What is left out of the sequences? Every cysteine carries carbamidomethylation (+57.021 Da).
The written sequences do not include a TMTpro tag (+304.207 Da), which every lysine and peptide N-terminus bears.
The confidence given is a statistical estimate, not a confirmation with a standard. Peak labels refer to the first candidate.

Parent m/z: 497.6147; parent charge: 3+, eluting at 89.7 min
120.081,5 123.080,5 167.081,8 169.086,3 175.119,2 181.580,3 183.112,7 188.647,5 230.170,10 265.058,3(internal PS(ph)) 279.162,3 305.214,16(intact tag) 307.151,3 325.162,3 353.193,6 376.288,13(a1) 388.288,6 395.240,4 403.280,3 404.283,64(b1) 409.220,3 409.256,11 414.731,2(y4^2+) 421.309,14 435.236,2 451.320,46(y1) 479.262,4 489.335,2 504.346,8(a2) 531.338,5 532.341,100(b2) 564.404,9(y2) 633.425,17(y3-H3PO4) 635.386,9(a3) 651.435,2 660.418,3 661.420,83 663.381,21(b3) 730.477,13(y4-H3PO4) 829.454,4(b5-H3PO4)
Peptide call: VQMPS(ph)LK
ID confidence: 0.99
Chemical formula: C51[13C]14H114N11[15N]4O19PS | Theoretical neutral mass: 1489.8225 Da | Mass error: -0.1 ppm | Protein: AHNAK nucleoprotein 2 (Ahnak2, A0A7N9VR94) | Protein's organism: Mus musculus | Observed mass: 1489.822 Da

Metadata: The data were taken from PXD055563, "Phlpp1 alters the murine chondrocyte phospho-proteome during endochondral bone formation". Species: Mus musculus. Experimental condition: material: chondrocytes; extract: phosphopeptide enriched (Fe-NTA); fraction: 09. The digesting enzyme was trypsin. The mass spectrometer used for acquisition was Orbitrap Fusion Lumos.